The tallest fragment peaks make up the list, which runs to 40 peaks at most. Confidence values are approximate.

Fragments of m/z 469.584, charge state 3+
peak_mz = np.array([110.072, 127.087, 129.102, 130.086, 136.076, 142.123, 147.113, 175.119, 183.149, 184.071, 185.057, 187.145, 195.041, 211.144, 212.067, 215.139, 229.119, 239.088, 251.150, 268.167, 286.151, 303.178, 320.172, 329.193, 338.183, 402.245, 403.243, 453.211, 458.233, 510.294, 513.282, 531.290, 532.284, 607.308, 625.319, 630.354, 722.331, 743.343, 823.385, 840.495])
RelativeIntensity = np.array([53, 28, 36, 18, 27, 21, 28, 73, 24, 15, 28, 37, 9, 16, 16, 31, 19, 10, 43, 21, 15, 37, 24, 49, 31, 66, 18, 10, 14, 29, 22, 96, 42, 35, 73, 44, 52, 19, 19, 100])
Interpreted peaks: y1+ +R (175.119) | y2+ +Q (303.178) | y3+ +V (402.245) | y4+ +E (531.290) | y5+ +V (630.354) | y7+ +PL (840.495) | y2-NH3+ (286.151) | y4-H2O+ (513.282) | b2-H2O+ (212.067) | int. SIH-H2O (320.172) | int. SIH (338.183) | int. N(deam)SIH (453.211) | H immonium (110.072)
Shortlist: {"NN(deam)SIHPLVEVQR": "tentative, 60%", "N(deam)NSIHPLVEVQR": "doubtful, 30%"}
The peaks do not settle the modification site.
Observed mass: 1405.730 Da

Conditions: The sample was taken from Homo sapiens. Fragmentation type: HCD.